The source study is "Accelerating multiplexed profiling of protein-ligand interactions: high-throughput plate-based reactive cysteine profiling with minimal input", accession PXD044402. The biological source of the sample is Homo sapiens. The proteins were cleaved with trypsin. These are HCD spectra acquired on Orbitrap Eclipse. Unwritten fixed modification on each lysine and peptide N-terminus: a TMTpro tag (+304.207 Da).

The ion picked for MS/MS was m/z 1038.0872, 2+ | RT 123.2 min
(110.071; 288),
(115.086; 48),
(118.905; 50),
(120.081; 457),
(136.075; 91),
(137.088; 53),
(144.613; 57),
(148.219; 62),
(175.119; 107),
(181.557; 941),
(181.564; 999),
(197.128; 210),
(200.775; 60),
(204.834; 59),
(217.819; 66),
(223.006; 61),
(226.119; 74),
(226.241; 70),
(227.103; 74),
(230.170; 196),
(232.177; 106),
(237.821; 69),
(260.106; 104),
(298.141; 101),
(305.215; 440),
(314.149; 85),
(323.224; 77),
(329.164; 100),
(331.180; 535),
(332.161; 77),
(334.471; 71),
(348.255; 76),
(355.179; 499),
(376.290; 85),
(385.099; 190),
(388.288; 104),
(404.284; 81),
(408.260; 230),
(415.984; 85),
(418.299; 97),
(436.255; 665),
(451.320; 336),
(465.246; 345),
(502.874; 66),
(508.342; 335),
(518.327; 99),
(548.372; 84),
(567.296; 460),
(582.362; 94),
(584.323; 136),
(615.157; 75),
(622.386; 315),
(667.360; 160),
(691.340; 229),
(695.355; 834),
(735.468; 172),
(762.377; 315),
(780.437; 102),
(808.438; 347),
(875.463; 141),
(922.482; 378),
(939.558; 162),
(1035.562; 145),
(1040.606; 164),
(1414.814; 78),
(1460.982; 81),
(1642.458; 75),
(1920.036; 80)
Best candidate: MMQINLTGFLNGK
Est. probability: 99%
Competing matches: none
Modified residues: only the fixed ones | Monoisotopic mass: 2074.1564 Da | Precursor error: +1.6 ppm | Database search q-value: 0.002 | From protein: Serine/arginine repetitive matrix protein 1 (SRRM1, Q8IYB3) | Residues: 84-96 | Observed mass: 2074.160 Da | Stretches of unproven order: G8-F9
Peak assignments:
  451.32 y1
  508.34 y2
  622.39 y3
  735.47 y4
  939.56 y6
  1040.61 y7
  436.26 b1
  567.30 b2
  695.36 b3
  808.44 b4
  922.48 b5
  1035.56 b6
  408.26 a1
  667.36 a3
  780.44 a4
  120.08 immonium F
  305.22 cleaved tag